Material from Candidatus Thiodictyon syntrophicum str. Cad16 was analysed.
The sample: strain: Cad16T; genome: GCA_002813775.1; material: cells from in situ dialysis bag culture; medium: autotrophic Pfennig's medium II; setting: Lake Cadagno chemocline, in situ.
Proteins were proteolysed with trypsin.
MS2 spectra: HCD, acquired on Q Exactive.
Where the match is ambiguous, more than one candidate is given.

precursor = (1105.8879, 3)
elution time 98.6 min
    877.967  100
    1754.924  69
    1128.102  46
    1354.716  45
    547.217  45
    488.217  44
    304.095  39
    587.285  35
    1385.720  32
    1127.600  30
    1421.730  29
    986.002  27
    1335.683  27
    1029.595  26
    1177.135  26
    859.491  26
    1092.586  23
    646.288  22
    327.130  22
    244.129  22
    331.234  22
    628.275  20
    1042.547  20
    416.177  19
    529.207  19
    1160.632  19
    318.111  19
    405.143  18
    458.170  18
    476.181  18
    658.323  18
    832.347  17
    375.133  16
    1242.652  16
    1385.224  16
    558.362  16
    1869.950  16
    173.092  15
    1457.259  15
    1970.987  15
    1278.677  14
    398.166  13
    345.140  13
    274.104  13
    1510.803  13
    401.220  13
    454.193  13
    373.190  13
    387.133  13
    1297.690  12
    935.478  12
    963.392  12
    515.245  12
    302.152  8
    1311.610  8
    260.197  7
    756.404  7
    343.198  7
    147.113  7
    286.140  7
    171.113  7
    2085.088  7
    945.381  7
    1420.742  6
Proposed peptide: MGDTAAVDAMVAVLTDPFGVGHMGITAENLAIK
How sure: 0.99
Alternatives: none in contention
Chemical formula: C144H235N37O46S3
Share of listed intensity explained: 79%
Bonds covered: 22 of 32
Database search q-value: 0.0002
Source protein: Acetyl-CoA acetyltransferase (THSYN_06770, A0A2K8U520)
Protein's organism: Candidatus Thiodictyon
Observed mass: 3314.642 Da
Residues whose order the peaks leave open: M1-D3, D8-A9, A12-V13, P17-F18, G19-V20, G24-I25, T26-E28, N29-L30
Peak annotations: {"y(1)": 147.113, "internal AV": 171.113, "internal TA": 173.092, "internal TAA": 244.129, "y(2)": 260.197, "internal GDT": 274.104, "internal AVD": 286.140, "internal AMV": 302.152, "b(3)": 304.095, "internal DAM": 318.111, "y(3)": 331.234, "internal TAAV": 343.198, "internal GDTA": 345.140, "internal AMVA": 373.190, "b(4)-H2O": 387.133, "internal MVAV": 401.220, "b(4)": 405.143, "internal TAEN": 416.177, "b(5)-H2O": 458.170, "b(5)": 476.181, "b(6)-H2O": 529.207, "b(6)": 547.217, "y(5)": 558.362, "b(7)-H2O": 628.275, "b(7)": 646.288, "b(9)": 832.347, "y(8)": 859.491, "y(17)^2": 877.967, "y(18)^2": 935.478, "b(10)-H2O": 945.381, "b(10)": 963.392, "y(19)^2": 986.002, "y(10)": 1029.595, "y(20)^2": 1042.547, "y(22)^2": 1127.600, "y(22)^2 M+1": 1128.102, "y(11)": 1160.632, "y(23)^2": 1177.135, "y(24)^2": 1242.652, "y(12)": 1297.690, "y(26)^2": 1335.683, "y(13)": 1354.716, "y(27)^2": 1385.224, "y(27)^2 M+1": 1385.720, "y(28)^2": 1420.742, "y(15)": 1510.803, "y(17)": 1754.924, "y(18)": 1869.950, "y(19)": 1970.987}